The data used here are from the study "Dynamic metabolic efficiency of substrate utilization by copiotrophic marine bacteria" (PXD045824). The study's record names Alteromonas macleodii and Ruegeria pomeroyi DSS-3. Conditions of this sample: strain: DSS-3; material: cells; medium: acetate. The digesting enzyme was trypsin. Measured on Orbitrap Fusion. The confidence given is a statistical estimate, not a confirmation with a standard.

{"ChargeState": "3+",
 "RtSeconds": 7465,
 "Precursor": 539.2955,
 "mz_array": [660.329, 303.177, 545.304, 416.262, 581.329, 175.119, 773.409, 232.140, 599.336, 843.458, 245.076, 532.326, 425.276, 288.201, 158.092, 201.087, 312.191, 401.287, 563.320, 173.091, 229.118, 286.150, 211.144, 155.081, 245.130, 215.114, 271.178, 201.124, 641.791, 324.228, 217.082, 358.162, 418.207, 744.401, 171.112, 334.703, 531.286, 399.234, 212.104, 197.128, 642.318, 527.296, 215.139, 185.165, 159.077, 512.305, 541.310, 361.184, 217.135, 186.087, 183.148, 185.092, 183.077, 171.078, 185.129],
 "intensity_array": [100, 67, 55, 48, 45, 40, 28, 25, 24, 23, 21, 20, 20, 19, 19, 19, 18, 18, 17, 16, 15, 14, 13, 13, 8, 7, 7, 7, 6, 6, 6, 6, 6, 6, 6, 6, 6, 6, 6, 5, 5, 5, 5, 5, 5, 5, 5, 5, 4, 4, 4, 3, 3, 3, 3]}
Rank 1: TPLLSSPFLDEIAGR - 0.99
PTMs: none
Formula: C73H118N18O23
Calculated mass: 1614.8617 Da
Bonds covered: 11 of 14
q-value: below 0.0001
Taxon: Ruegeria pomeroyi
Observed mass: 1614.865 Da
Residues the ladder does not order: T1-L3, P7-F8
Interpreted peaks:
m/z 175.119: y1
m/z 232.140: y2
m/z 303.177: y3
m/z 416.262: y4
m/z 545.304: y5
m/z 660.329: y6
m/z 773.409: y7
m/z 312.191: b3
m/z 425.276: b4
m/z 512.305: b5
m/z 599.336: b6
m/z 843.458: b8
m/z 158.092: y1-NH3
m/z 215.114: y2-NH3
m/z 286.150: y3-NH3
m/z 399.234: y4-NH3
m/z 527.296: y5-H2O
m/z 642.318: y6-H2O
m/z 581.329: b6-H2O
m/z 171.112: a2
m/z 183.148: int PL-CO
m/z 185.092: int SP
m/z 185.129: int IA
m/z 201.124: int LS
m/z 211.144: int PL
m/z 217.082: int DE-CO
m/z 217.135: int PF-CO
m/z 229.118: int LD
m/z 245.076: int DE
m/z 245.130: int PF
m/z 324.228: int PLL
m/z 358.162: int LDE